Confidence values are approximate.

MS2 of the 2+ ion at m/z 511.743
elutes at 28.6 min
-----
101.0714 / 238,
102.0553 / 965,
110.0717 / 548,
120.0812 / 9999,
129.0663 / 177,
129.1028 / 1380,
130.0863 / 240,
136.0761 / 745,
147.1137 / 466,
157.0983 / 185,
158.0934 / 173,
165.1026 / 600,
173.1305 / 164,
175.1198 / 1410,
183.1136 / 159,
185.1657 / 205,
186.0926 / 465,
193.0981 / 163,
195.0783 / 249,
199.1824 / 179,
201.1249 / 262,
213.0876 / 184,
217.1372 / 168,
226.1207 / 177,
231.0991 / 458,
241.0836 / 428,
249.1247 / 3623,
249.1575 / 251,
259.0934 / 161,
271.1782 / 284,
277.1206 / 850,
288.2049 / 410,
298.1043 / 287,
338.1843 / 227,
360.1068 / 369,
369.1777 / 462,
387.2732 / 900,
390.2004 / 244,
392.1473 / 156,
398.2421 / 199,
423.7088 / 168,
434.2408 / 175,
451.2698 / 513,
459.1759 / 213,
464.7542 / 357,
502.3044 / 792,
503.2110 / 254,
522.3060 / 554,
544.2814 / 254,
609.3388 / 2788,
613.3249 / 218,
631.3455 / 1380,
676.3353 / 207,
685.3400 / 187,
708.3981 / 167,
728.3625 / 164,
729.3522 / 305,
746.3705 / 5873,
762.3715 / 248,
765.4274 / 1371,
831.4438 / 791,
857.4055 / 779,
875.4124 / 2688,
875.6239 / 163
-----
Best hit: FEDEDVIR - confident, 99%
PTMs: none
Theoretical neutral mass: 1021.4716 Da
Intensity explained: 63%
Bond coverage: 7 of 7
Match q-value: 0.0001
Organism: Saccharomyces cerevisiae
Annotation: 102.0553: E immonium, 120.0812: F immonium, 158.0934: y1-NH3, 175.1198: y1, 249.1247: a2, 271.1782: y2-NH3, 277.1206: b2, 288.2049: y2, 360.1068: internal-DED, 387.2732: y3, 392.1473: b3, 459.1759: internal-DEDV, 502.3044: y4, 631.3455: y5, 728.3625: y6-H2O, 729.3522: y6-NH3, 746.3705: y6, 857.4055: y7-H2O, 875.4124: y7

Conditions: The biological material was derived from Saccharomyces cerevisiae. Conditions of this sample: material: mitochondria; method: Orbitrap Exploris 480, DDA positive mode. Digest: trypsin.